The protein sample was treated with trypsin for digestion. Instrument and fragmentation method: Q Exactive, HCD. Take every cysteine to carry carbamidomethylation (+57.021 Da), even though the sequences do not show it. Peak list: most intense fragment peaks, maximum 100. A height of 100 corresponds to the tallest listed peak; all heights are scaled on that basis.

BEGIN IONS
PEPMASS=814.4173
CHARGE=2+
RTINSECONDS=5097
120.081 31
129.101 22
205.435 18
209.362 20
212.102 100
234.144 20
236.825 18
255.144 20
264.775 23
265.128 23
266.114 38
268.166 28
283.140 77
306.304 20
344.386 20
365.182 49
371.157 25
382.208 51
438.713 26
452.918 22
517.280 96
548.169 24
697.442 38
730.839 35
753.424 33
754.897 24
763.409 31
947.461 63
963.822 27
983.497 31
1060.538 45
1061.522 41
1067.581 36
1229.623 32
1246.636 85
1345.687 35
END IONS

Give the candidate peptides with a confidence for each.
NPAVWLNTSQPLCK, 0.99

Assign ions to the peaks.
y(4): 517.28
y(8): 947.46
y(9): 1060.54
y(10): 1246.64
y(11): 1345.69
b(2): 212.10
b(3): 283.14
b(4): 382.21
b(9): 983.50
y(1)-H2O: 129.10
b(3)-H2O: 265.13
b(3)-NH3: 266.11
b(4)-NH3: 365.18
a(3): 255.14
int PAV: 268.17

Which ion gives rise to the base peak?
m/z: 212.102 | Ion: b(2) | Description: the first 2 residues (NP), charge 1+

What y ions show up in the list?
y4, y8, y9, y10 and y11.

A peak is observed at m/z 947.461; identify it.
The annotation at m/z 947.461 is y(8), which stands for the last 8 residues (NTSQPLCK), charge 1+.